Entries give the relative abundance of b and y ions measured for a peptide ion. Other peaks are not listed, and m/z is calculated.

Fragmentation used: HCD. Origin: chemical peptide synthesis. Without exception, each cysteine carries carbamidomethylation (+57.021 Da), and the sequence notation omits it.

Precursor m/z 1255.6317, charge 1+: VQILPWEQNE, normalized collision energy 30
[
228.134[509] (b2+)
262.103[100] (y2+)
341.218[500] (b3+)
390.162[70] (y3+)
454.302[60] (b4+)
519.205[60] (y4+)
705.284[60] (y5+)
802.337[999] (y6+)
915.421[110] (y7+)
]

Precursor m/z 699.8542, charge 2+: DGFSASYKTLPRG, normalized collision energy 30
[
173.056[50] (b2+)
320.124[390] (b3+)
329.193[509] (y3+)
407.156[220] (b4+)
442.277[320] (y4+)
461.261[180] (y8++)
478.193[80] (b5+)
496.780[220] (y9++)
540.296[759] (y10++)
543.325[799] (y5+)
565.225[70] (b6+)
613.830[280] (y11++)
642.341[829] (y12++)
662.338[80] (b12++)
671.420[659] (y6+)
728.289[30] (b7+)
834.483[549] (y7+)
921.515[999] (y8+)
957.431[140] (b9+)
992.552[539] (y9+)
1070.515[100] (b10+)
1079.584[669] (y10+)
]

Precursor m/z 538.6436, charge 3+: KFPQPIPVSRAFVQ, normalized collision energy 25
[
147.076[150] (y1+)
246.145[20] (y2+)
251.145[50] (b4++)
276.171[10] (b2+)
299.671[260] (b5++)
356.213[160] (b6++)
404.739[40] (b7++)
452.256[310] (y8++)
501.282[649] (b4+)
598.335[140] (b5+)
611.359[20] (b11++)
684.893[80] (b12++)
707.383[60] (y6+)
711.419[150] (b6+)
734.427[250] (b13++)
806.452[30] (y7+)
903.505[999] (y8+)
]